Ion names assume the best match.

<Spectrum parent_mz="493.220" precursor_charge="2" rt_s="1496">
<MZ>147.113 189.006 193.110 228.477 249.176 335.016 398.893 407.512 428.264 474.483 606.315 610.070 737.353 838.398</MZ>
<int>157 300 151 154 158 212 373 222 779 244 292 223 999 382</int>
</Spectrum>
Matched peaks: 147.11 (y1 +K), 606.32 (y5), 737.35 (y6 +M), 838.40 (y7 +T)
First choice: M[+15.9949]TMSDKEK
Probability correct: 99%
Modifications: oxidation on M1 | Formula: C38H68N10O16S2 | Intensity explained: 39% | Bonds covered: 4 of 7 | Neutral mass: 984.425 Da | Specificity: one end was not made by the enzyme

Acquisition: Organism of origin: Arabidopsis thaliana. The protease used was trypsin.